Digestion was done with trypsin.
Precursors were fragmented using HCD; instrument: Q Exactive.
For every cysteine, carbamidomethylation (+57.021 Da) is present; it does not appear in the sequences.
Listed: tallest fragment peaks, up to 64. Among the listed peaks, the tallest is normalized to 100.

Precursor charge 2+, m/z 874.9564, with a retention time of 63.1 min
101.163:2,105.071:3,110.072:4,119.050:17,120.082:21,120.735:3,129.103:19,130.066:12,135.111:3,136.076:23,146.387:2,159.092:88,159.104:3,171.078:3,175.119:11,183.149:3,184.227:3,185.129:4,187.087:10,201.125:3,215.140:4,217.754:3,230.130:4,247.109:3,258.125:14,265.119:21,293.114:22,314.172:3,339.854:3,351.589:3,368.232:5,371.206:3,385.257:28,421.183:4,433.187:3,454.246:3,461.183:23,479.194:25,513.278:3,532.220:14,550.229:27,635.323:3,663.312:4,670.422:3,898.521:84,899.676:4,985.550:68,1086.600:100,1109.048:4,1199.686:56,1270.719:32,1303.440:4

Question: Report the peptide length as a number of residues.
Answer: A total of 15 residues.

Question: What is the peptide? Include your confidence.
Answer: EYWALTSPMTALPLR (near certain, 99%)

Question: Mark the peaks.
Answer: [(175.119, "y1"), (385.257, "y3"), (670.422, "y6"), (898.521, "y8"), (985.550, "y9"), (1086.600, "y10"), (1199.686, "y11"), (1270.719, "y12"), (293.114, "b2"), (479.194, "b3"), (550.229, "b4"), (663.312, "b5"), (368.232, "y3-NH3"), (461.183, "b3-H2O"), (532.220, "b4-H2O"), (265.119, "a2"), (635.323, "a5"), (185.129, "int. AL"), (215.140, "int. LT"), (230.130, "int. WA-CO"), (258.125, "int. WA"), (371.206, "int. WAL"), (136.076, "imm. Y"), (159.092, "imm. W")]

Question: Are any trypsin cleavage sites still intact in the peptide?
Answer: No, none.

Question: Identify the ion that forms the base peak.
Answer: The ion y10 gives the peak at m/z 1086.600; it corresponds to the last 10 residues (TSPMTALPLR), charge 1+.